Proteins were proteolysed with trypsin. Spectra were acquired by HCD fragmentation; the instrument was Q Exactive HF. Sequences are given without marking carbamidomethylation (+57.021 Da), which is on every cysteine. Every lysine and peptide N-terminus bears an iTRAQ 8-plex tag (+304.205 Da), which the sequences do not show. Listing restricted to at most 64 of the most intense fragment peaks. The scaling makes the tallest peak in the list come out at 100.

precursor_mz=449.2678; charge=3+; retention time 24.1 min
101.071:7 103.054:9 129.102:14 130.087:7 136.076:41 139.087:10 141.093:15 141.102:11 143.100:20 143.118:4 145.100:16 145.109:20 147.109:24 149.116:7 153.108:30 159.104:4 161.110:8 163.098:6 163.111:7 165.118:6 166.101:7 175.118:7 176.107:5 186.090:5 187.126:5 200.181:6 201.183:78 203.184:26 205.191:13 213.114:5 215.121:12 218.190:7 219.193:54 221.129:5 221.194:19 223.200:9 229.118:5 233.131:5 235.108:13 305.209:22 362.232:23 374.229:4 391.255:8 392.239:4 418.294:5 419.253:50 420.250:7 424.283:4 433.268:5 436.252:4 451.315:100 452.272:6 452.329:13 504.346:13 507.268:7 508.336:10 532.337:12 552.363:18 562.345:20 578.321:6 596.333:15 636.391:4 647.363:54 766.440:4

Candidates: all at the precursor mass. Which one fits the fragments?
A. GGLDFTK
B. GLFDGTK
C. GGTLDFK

GGLDFTK, labeled A.

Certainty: 0.98
Fragment ions: intact tag at 305.21 | b1 at 362.23 | a2 at 391.26 | b2 at 419.25 | y1 at 451.32 | a3 at 504.35 | b3 at 532.34 | y2 at 552.36 | b4 at 647.36